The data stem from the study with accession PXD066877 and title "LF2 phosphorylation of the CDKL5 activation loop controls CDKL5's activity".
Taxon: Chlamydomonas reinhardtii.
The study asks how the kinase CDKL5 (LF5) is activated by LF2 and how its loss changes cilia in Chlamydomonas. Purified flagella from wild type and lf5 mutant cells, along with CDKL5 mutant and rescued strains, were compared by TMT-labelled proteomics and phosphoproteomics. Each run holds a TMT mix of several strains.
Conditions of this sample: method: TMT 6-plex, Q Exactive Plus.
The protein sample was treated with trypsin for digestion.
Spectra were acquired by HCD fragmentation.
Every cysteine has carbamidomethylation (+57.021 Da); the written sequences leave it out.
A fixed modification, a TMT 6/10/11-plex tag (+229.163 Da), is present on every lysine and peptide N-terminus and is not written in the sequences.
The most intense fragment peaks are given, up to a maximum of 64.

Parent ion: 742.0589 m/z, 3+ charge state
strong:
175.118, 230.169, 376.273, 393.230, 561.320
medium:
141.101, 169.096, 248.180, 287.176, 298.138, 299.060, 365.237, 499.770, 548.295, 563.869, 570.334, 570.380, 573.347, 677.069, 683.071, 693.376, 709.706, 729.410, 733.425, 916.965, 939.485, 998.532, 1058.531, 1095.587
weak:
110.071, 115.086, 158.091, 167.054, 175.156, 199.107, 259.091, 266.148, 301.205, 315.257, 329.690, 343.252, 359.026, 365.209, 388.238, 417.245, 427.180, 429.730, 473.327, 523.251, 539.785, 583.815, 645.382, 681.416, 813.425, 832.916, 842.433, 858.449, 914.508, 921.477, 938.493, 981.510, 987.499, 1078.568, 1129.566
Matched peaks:
  175.118 y1 +R
  573.347 y4 +LRE
  287.176 y4 2+
  998.532 y9
  499.770 y9 2+
  1095.587 y10 +P
  548.295 y10 2+
  583.815 y11 2+ +A
  393.230 b1 +Y
  561.320 b3 +PA
  729.410 b5 +PA
  858.449 b6 +E
  987.499 b7 +E
  1058.531 b8 +A
  1129.566 b9 +A
  158.091 y1-NH3
  813.425 y7-NH3
  981.510 y9-NH3
  1078.568 y10-NH3
  539.785 y10-NH3 2+
  365.237 a1
  266.148 int. PAP
  298.138 int. PAE
  427.180 int. PAEE
  523.251 int. PPAAAD
  230.169 intact tag
Peptide: YPAPAEEAAPPAAADLRER (99%)
Modifications: only the fixed ones | Calculated mass: 2223.1487 Da | Share of listed intensity explained: 54% | Organism: Chlamydomonas reinhardtii | Neutral mass: 2223.155 Da